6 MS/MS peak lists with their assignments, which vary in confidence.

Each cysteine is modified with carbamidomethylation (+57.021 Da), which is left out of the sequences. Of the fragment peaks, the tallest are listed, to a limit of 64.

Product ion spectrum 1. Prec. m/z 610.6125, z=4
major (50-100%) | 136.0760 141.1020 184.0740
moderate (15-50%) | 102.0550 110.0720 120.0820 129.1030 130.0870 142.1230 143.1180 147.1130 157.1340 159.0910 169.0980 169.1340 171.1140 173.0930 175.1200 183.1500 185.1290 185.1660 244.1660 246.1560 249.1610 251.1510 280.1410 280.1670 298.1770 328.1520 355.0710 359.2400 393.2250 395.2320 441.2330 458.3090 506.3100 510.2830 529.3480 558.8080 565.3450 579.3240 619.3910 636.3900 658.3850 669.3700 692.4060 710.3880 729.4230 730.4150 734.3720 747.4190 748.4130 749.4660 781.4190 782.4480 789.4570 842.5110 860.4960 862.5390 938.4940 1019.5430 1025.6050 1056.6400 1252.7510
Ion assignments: nothing assigned
Interpretation: no confident match

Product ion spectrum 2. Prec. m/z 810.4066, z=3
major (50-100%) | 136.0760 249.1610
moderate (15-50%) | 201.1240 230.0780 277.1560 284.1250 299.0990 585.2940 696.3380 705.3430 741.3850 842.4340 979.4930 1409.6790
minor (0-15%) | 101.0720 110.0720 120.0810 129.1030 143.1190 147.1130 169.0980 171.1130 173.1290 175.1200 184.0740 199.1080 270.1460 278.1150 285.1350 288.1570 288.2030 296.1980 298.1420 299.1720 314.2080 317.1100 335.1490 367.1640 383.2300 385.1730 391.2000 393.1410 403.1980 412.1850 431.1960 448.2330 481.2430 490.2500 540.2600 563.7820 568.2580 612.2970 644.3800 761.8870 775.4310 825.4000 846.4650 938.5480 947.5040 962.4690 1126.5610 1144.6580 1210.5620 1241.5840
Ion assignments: nothing assigned
Interpretation: no peptide assigned

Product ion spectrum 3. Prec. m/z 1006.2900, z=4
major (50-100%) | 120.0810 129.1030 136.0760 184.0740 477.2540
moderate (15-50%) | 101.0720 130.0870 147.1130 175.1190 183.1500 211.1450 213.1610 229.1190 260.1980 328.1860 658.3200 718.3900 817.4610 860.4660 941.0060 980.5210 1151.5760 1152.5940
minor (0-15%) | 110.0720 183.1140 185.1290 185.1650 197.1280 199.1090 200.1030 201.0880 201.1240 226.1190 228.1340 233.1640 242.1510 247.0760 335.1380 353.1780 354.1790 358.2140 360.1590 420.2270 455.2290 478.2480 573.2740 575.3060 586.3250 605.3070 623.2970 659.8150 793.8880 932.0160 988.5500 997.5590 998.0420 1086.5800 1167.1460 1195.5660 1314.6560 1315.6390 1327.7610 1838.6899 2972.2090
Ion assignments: nothing assigned
Interpretation: not identified

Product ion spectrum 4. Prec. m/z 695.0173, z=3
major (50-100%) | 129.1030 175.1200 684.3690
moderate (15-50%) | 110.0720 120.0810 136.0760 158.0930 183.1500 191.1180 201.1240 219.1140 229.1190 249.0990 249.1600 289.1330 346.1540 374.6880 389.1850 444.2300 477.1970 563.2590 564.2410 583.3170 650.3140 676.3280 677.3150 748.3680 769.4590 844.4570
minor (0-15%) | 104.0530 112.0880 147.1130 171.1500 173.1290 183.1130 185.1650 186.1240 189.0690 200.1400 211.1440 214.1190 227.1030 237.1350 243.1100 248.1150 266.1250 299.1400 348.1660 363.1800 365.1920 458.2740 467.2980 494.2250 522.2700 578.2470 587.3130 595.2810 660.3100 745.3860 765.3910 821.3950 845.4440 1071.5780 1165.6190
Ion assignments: nothing assigned
Interpretation: none found

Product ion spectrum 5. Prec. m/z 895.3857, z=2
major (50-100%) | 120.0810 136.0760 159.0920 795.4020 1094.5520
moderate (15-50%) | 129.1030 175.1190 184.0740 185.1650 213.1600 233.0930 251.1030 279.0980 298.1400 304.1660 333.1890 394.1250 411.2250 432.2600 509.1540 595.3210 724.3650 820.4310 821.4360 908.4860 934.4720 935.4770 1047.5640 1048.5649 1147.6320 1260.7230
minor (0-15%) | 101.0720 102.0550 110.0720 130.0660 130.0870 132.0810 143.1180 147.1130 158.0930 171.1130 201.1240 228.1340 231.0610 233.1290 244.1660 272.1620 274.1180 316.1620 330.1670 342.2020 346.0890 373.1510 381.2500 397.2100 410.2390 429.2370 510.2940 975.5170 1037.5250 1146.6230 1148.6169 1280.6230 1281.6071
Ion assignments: nothing assigned
Interpretation: no reliable match

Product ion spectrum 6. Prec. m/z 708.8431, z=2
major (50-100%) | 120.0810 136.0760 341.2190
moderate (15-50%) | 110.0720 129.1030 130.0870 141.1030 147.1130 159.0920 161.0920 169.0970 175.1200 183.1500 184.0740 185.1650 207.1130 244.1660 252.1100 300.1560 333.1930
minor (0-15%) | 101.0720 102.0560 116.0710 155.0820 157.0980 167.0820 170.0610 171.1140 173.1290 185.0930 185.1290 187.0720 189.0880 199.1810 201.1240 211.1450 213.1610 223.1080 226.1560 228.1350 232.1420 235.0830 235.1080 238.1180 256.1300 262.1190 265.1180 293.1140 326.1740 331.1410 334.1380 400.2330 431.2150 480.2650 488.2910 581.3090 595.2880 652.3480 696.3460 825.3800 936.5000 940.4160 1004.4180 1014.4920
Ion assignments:
m/z 147.1130: y1
m/z 244.1660: y2
m/z 341.2190: y3
m/z 488.2910: y4
m/z 1014.4920: y8
m/z 169.0970: b2
m/z 256.1300: b3
m/z 129.1030: y1-H2O
m/z 130.0870: y1-NH3
m/z 226.1560: y2-H2O
m/z 238.1180: b3-H2O
m/z 141.1030: a2
m/z 228.1350: a3
m/z 157.0980: int. PS-CO
m/z 167.0820: int. PS-H2O
m/z 185.0930: int. PS
m/z 207.1130: int. SF-CO
m/z 235.1080: int. SF
m/z 265.1180: int. EY-CO
m/z 293.1140: int. EY
m/z 102.0560: Imm-E
m/z 120.0810: Imm-F
m/z 136.0760: Imm-Y
Interpretation: APSFSFEYFPPK
How sure: 95%
Matched intensity: 53%; Taxon: Neurospora crassa

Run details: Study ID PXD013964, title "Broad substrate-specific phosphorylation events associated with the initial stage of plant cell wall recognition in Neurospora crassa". Material from Neurospora crassa was analysed. Recorded for this sample: strain: FGSC 2489; genotype: wild type; medium: Vogel's salts, pre-grown on 2% sucrose; treatment: D-xylose; dose: 2 mM; time: 2 minute. The peptides result from digestion with trypsin. MS instrument: Q Exactive.